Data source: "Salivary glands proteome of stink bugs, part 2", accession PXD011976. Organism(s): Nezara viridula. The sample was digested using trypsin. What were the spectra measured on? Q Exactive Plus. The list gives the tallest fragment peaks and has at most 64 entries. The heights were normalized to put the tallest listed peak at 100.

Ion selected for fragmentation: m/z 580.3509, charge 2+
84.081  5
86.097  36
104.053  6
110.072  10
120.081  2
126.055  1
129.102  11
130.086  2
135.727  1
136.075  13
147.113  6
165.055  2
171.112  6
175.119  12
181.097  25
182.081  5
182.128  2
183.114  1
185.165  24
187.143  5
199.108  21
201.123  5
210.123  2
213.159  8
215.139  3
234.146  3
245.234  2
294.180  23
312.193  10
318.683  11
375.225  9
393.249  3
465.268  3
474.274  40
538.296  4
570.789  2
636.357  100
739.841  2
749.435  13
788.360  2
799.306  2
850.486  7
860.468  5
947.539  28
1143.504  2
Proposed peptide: VLPTIPVQHR
Confidence: secure
Alternative assignments: none
Molecular formula: C53H90N16O13; Calculated monoisotopic mass: 1158.6873 Da; Mass error: -0.1 ppm; Explained intensity: 82%; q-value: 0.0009; From protein: Coatomer subunit beta' (NEZAVI_LOCUS5957, A0A9P0ML86); Residues: 605-614; Taxon: Nezara viridula; Measured neutral mass: 1158.687 Da
Identified fragments: 636.36 y5; 474.27 y8²⁺; 86.10 imm L/I; 947.54 y8; 181.10 int. PT-H2O; 185.17 a2; 294.18 int. LPT-H2O; 199.11 int. PT; 749.44 y6; 175.12 y1; 318.68 y5²⁺; 312.19 int. LPT; 110.07 imm H; 375.23 y6²⁺; 213.16 b2; 850.49 y7; 171.11 int. PT-CO; 187.14 int. TI-CO; 393.25 b4-H2O; 465.27 y8-H2O²⁺; 215.14 int. TI